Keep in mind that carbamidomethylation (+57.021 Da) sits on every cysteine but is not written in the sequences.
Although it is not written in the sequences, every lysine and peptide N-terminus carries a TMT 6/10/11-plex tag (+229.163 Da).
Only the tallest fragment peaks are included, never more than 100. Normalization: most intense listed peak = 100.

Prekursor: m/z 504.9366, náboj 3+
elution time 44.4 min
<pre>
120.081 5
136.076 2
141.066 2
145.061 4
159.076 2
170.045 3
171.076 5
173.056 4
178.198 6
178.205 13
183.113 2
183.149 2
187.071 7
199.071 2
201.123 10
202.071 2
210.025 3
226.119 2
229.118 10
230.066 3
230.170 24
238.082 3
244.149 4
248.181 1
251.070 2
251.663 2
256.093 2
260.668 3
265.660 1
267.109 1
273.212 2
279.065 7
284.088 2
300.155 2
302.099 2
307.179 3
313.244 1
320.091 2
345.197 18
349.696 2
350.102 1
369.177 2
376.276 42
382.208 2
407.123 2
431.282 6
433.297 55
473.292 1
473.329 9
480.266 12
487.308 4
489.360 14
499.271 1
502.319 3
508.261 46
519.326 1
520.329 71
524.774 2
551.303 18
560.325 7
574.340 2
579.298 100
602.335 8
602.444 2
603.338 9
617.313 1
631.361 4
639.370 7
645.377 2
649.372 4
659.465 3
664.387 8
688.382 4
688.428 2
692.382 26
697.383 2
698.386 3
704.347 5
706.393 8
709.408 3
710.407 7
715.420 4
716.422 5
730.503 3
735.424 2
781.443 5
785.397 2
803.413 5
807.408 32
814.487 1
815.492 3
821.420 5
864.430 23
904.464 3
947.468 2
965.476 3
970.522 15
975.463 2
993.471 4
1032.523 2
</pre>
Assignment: DYALDGESGK (confidence 99%)
Formula: C60[13C]8H107N13[15N]2O23 | Precursor error: +0.4 ppm | Bonds covered: 9 of 9 | Taxon: Mus musculus
Ion assignments:
579.298	b3
520.329	y3
433.297	y2
508.261	b2
376.276	y1
807.408	b5
692.382	b4
230.170	cleaved tag
864.430	b6
345.197	b1
551.303	a3
480.266	a2
229.118	LD internal
201.123	LD-CO internal
664.387	a4
706.393	y5
187.071	GE internal
821.420	y6
803.413	y6-H2O
649.372	y4
145.061	SG internal
173.056	DG internal
688.382	y5-H2O
631.361	y4-H2O
993.471	b7
965.476	a7
502.319	y3-H2O
260.668	y3^2
159.076	GE-CO internal
251.663	y3-H2O^2
136.076	imm Y
284.088	DGE-H2O internal
302.099	DGE internal
300.155	ALD internal
975.463	b7-H2O

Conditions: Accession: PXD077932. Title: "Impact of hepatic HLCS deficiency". organism=Mus musculus. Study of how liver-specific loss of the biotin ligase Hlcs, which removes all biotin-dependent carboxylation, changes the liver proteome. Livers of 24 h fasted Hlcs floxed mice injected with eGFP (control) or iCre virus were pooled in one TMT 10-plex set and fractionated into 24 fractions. Sample conditions: run type: fraction series; material: liver; genotype: Hlcs floxed; time: 24 h fasted; tmt mix: eGFP-injected control and iCre-injected Hlcs liver knockout; fraction: 19. Enzymatic digestion was performed using trypsin. Run on Orbitrap Fusion Lumos, fragmented with HCD.